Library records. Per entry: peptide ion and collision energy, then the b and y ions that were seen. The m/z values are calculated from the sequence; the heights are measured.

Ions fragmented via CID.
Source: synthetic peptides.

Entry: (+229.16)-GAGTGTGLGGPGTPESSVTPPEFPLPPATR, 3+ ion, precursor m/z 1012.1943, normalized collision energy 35
  611.335 100 <y11²⁺>
  1221.663 70 <y11>
  1213.637 58 <b13>
  990.507 53 <y19²⁺>
  898.515 43 <y8>
  541.309 40 <y5>
  751.446 38 <y7>
  1322.710 37 <y12>
  1813.913 29 <b19>
  661.859 24 <y12²⁺>
  958.516 21 <b10>
  911.473 20 <y17²⁺>
  844.473 15 <b8>
  1712.865 12 <b18>
  901.494 11 <b9>
  1124.610 9 <y10>
  754.909 7 <y14²⁺>
  798.425 7 <y15²⁺>
  1039.034 7 <y20²⁺>
  711.393 6 <y13²⁺>
  1067.544 5 <y21²⁺>
  1096.055 5 <y22²⁺>
  1439.733 5 <b15>
  1112.590 4 <b12>
  1421.779 4 <y13>
  573.319 3 <b5>
  654.393 3 <y6>
  674.367 3 <b6>
  731.389 3 <b7>
  1526.765 3 <b16>
  1821.938 3 <y17>
  358.229 2 <b2>
  376.227 2 <y7²⁺>
  444.257 2 <y4>
  516.298 2 <b4>
  562.809 2 <y10²⁺>
  961.997 2 <y18²⁺>
  1027.557 2 <y9>
  1181.108 2 <y24²⁺>
  1595.843 1 <y15>

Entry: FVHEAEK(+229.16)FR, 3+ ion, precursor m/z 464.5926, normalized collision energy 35
  573.317 100 <y7²⁺>
  504.787 49 <y6²⁺>
  440.266 27 <y5²⁺>
  384.203 11 <b3>
  609.329 11 <b8²⁺>
  175.119 8 <y1>
  247.144 8 <b2>
  340.226 5 <y3²⁺>
  513.246 5 <b4>
  622.851 5 <y8²⁺>
  404.748 3 <y4²⁺>

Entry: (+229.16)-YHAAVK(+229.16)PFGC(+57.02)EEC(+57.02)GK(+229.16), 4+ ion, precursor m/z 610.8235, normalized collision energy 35
  564.850 100 <b6²⁺>
  656.797 28 <y9²⁺>
  669.999 27 <b13³⁺>
  433.297 26 <y2>
  593.328 23 <y3>
  573.641 20 <b11³⁺>
  924.479 16 <b12²⁺>
  859.958 13 <b11²⁺>
  376.903 12 <b6³⁺>
  722.370 9 <y4>
  530.292 8 <b2>
  336.687 7 <b4²⁺>
  376.276 7 <y1>
  297.168 6 <y3²⁺>
  715.421 6 <b9²⁺>
  795.437 6 <b10²⁺>
  301.168 5 <b3²⁺>
  590.309 5 <y11³⁺>
  686.911 5 <b8²⁺>
  689.006 5 <b14³⁺>
  835.426 5 <y10²⁺>
  601.330 4 <b3>
  884.960 4 <y11²⁺>
  386.221 3 <b5²⁺>
  458.276 3 <b8³⁺>
  616.655 3 <b12³⁺>
  265.650 2 <b2²⁺>
  477.283 2 <b9³⁺>
  557.286 2 <y10³⁺>
  672.367 2 <b4>
  771.435 2 <b5>
  851.413 2 <y5>
  920.479 2 <y12²⁺>
  1312.586 2 <y9>
  393.234 1 <b1>
  637.667 1 <y13³⁺>

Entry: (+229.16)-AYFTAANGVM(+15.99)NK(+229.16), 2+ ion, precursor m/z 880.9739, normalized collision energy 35
  854.461 100 <b6>
  1124.594 78 <b9>
  611.339 77 <b3>
  712.387 77 <b4>
  783.424 77 <b5>
  968.504 70 <b7>
  464.271 68 <b2>
  1150.609 60 <y9>
  978.524 56 <y7>
  907.487 44 <y6>
  793.444 39 <y5>
  1049.561 37 <y8>
  1297.677 37 <y10>
  637.354 34 <y3>
  490.319 31 <y2>
  376.276 28 <y1>
  1025.525 28 <b8>
  301.207 26 <b1>
  1460.740 25 <y11>
  1271.629 12 <b10>
  1385.672 12 <b11>
  730.874 10 <y11²⁺>
  736.422 10 <y4>
  489.766 5 <y7²⁺>

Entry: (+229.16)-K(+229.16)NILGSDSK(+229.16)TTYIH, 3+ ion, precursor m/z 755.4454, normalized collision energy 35
  1055.130 100 <b13²⁺>
  998.588 70 <b12²⁺>
  593.863 26 <b7²⁺>
  917.056 16 <b11²⁺>
  984.661 12 <b5>
  1186.720 11 <b7>
  407.781 8 <b3²⁺>
  539.808 6 <y7²⁺>
  866.532 6 <b10²⁺>
  464.323 5 <b4²⁺>
  597.322 5 <y8²⁺>
  816.008 5 <b9²⁺>
  1078.609 5 <y7>
  269.161 4 <y2>
  351.239 3 <b2²⁺>
  432.224 3 <y3>
  492.834 3 <b5²⁺>
  536.350 3 <b6²⁺>
  634.320 3 <y5>
  637.379 3 <b8²⁺>
  669.349 3 <y10²⁺>
  725.891 3 <y11²⁺>
  814.555 3 <b3>
  927.639 3 <b4>
  1337.690 3 <y10>
  533.272 1 <y4>
  587.428 1 <b1>
  701.471 1 <b2>
  782.433 1 <y12²⁺>
  839.454 1 <y13²⁺>
  991.577 1 <y6>
  1071.693 1 <b6>

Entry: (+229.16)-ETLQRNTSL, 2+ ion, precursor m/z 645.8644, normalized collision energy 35
  932.516 100 <y8>
  701.403 95 <b4>
  580.317 70 <b8²⁺>
  429.256 60 <b5²⁺>
  536.801 60 <b7²⁺>
  573.345 60 <b3>
  486.277 50 <b6²⁺>
  359.213 40 <b1>
  718.384 40 <y6>
  590.326 35 <y5>
  460.260 30 <b2>
  831.468 30 <y7>
  416.238 10 <y7²⁺>
  857.504 10 <b5>

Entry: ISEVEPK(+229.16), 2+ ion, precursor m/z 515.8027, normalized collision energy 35
  473.328 100 <y2>
  558.277 33 <b5>
  602.371 30 <y3>
  429.234 14 <b4>
  701.440 12 <y4>
  376.276 7 <y1>
  459.261 6 <y6²⁺>
  330.166 5 <b3>
  415.745 4 <y5²⁺>
  201.123 2 <b2>
  830.482 2 <y5>
  655.330 1 <b6>

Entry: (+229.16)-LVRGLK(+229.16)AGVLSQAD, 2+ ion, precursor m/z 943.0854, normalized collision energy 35
  841.048 100 <b12²⁺>
  876.567 53 <b13²⁺>
  676.961 46 <b9²⁺>
  733.503 33 <b10²⁺>
  777.019 32 <b11²⁺>
  768.529 23 <b5>
  627.427 16 <b8²⁺>
  598.424 11 <b3>
  1125.787 7 <b6>
  1287.747 7 <y11>
  1352.914 6 <b9>
  1196.824 5 <b7>
  771.962 4 <y13²⁺>
  1117.641 4 <y9>
  1465.998 4 <b10>
  343.254 3 <b1>
  442.323 3 <b2>
  655.445 3 <b4>
  760.384 3 <y8>
  1253.846 3 <b8>
  1553.030 3 <b11>
  689.346 2 <y7>
  722.428 2 <y12²⁺>
  1443.848 2 <y12>
  1542.917 2 <y13>
  644.377 1 <y11²⁺>
  1230.725 1 <y10>

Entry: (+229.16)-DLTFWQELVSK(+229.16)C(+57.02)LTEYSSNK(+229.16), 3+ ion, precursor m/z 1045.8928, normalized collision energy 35
  887.974 100 <y11²⁺>
  937.508 87 <y12²⁺>
  956.489 87 <y6>
  1155.116 80 <b15²⁺>
  994.050 67 <y13²⁺>
  1215.641 67 <y16²⁺>
  827.446 60 <y5>
  1058.572 60 <y14²⁺>
  1330.651 60 <y9>
  844.458 53 <y10²⁺>
  983.529 53 <b12²⁺>
  1057.536 53 <y7>
  1339.699 53 <y18²⁺>
  1396.241 53 <y19²⁺>
  664.383 47 <y4>
  1149.578 47 <b7>
  1236.648 47 <b16²⁺>
  376.276 40 <y1>
  559.329 40 <b3>
  706.397 40 <b4>
  903.514 40 <b11²⁺>
  1020.535 40 <b6>
  1122.601 40 <y15²⁺>
  1262.662 40 <b8>
  1361.730 40 <b9>
  1448.762 40 <b10>
  892.477 33 <b5>
  1289.175 33 <y17²⁺>
  345.197 27 <b1>
  577.351 27 <y3>
  1090.595 27 <b14²⁺>
  1170.620 27 <y8>
  1380.701 27 <b19²⁺>
  665.829 20 <y9²⁺>
  1774.941 20 <y11>
  458.281 13 <b2>
  490.319 13 <y2>
  1280.164 13 <b17²⁺>
  1323.680 13 <b18²⁺>
  1874.009 7 <y12>

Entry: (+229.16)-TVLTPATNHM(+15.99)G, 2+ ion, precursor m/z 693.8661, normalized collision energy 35
  656.350 100 <b10²⁺>
  582.832 64 <b9²⁺>
  644.418 64 <b4>
  1027.599 36 <b8>
  543.370 21 <b3>
  743.314 21 <y7>
  812.508 14 <b6>
  913.556 14 <b7>
  575.224 7 <y5>
  646.261 7 <y6>
  844.362 7 <y8>

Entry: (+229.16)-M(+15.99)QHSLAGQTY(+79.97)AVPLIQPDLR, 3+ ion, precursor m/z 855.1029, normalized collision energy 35
  806.873 100 <b12²⁺>
  951.562 52 <y8>
  757.339 39 <b11²⁺>
  628.341 8 <y5>
  733.376 8 <y12²⁺>
  1032.513 7 <b16²⁺>
  500.283 5 <y4>
  549.782 5 <b8²⁺>
  1050.631 5 <y9>
  968.484 4 <b15²⁺>
  1121.668 4 <y10>
  288.203 3 <y2>
  600.306 3 <b9²⁺>
  721.820 3 <b10²⁺>
  741.425 3 <y6>
  825.916 3 <y14²⁺>
  913.476 3 <b6>
  1098.556 3 <b8>
  1138.553 3 <b18²⁺>
  1465.745 3 <y12>
  377.206 2 <b1>
  457.242 2 <b6²⁺>
  476.285 2 <y8²⁺>
  505.264 2 <b2>
  642.323 2 <b3>
  729.355 2 <b4>
  797.405 2 <y13²⁺>
  842.439 2 <b5>
  970.498 2 <b7>
  1081.039 2 <b17²⁺>
  1195.095 2 <b19²⁺>
  1612.739 2 <b12>
  911.942 1 <b14²⁺>
  917.977 1 <y16²⁺>
  961.493 1 <y17²⁺>
  1364.697 1 <y11>

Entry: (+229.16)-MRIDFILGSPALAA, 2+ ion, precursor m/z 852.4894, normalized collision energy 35
  715.905 100 <b11²⁺>
  772.447 98 <b12²⁺>
  807.966 90 <b13²⁺>
  745.423 21 <b4>
  631.860 19 <b9²⁺>
  1262.713 10 <b9>
  442.266 8 <y5>
  559.833 8 <b7²⁺>
  1118.659 8 <b7>
  672.388 7 <y13²⁺>
  680.386 7 <b10²⁺>
  1005.575 7 <b6>
  588.344 5 <b8²⁺>
  699.404 4 <y8>
  892.491 3 <b5>
  1175.681 3 <b8>
  959.556 2 <y10>
  517.312 1 <b2>
  630.396 1 <b3>
  812.488 1 <y9>
  1430.803 1 <b11>

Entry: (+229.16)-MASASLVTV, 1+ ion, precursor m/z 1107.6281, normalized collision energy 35
  889.501 100 <b7>
  790.433 45 <b6>
  990.549 37 <b8>
  677.349 20 <b5>
  590.317 9 <b4>
  519.280 5 <b3>
  432.248 3 <b2>
  361.211 2 <b1>